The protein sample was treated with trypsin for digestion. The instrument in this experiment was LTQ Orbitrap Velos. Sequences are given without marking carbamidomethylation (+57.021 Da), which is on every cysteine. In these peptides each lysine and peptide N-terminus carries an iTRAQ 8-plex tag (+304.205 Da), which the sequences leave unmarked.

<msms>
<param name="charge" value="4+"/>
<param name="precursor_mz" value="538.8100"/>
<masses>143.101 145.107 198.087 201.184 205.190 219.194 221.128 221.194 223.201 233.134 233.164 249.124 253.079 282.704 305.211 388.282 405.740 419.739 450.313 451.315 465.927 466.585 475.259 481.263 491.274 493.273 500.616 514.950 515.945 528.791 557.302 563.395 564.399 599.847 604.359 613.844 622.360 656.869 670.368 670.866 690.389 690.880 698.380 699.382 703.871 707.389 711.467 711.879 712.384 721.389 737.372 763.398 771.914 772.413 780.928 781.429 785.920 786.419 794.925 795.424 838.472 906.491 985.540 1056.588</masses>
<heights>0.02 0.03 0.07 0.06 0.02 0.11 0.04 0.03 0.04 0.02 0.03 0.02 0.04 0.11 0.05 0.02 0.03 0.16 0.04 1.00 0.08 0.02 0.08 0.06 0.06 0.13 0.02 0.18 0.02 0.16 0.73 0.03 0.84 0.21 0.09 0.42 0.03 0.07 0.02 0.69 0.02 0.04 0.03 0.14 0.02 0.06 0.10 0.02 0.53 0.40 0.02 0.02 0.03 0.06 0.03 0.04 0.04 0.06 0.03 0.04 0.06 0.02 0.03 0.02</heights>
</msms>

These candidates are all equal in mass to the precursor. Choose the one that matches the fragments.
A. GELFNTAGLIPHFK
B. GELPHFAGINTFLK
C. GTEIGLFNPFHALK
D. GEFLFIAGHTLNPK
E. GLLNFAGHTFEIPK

It is B, GELPHFAGINTFLK. Tally of matched b and y ions: 3 for A, 16 for B, 4 for C, 2 for D and 1 for E.

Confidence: 99%
Annotation: 221.128 internal TF-CO | 249.124 internal TF | 282.704 y(2) 2+ | 305.211 tag ion | 419.739 b(5) 2+ | 451.315 y(1) | 491.274 b(2) | 493.273 b(6) 2+ | 528.791 b(7) 2+ | 557.302 b(8) 2+ | 564.399 y(2) | 604.359 b(3) | 613.844 b(9) 2+ | 670.866 b(10) 2+ | 711.467 y(3) | 712.384 b(11)-H2O 2+ | 721.389 b(11) 2+ | 785.920 b(12)-H2O 2+ | 786.419 b(12)-H2O 2+ 13C | 794.925 b(12) 2+ | 795.424 b(12) 2+ 13C | 838.472 b(5) | 985.540 b(6)